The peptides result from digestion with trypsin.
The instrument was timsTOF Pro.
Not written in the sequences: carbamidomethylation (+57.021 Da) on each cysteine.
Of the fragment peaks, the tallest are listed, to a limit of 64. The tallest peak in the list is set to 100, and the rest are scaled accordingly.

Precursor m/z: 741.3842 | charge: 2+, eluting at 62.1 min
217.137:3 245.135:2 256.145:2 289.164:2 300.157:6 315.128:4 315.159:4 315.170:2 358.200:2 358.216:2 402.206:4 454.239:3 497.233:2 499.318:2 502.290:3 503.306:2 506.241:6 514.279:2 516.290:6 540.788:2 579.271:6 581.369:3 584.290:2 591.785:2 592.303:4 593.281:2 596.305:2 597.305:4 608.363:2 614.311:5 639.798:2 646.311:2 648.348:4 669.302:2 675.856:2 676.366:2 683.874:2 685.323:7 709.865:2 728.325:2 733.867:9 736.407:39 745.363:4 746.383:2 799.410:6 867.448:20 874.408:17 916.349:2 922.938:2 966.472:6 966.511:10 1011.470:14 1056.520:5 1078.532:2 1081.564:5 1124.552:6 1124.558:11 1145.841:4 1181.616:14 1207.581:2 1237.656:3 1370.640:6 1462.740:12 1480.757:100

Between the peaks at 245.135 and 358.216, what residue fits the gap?
A residue mass of 113.084, that of leucine or isoleucine (L/I), matches the observed gap of 113.081.

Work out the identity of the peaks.
516.290 y4; 745.363 y6 +ND; 874.408 y7 +E; 1011.470 y8 +H; 506.241 y8++; 1124.552 y9 +L; 1237.656 y10 +I; 675.856 y11++ +L; 245.135 b2 +ML; 358.216 b3 +I; 608.363 b5 +LH; 966.472 b8 +END; 497.233 y8-H2O++; 217.137 a2

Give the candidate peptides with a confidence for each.
MLILHENDLMPR (almost certain)
Likely also present: DALTNVMPHVEVR, 2+, precursor 740.88. Ions: 300.157 b3; 614.311 b6; 736.407 y6; 867.448 y7; 1078.532 b10; 1181.616 y10; 1207.581 b11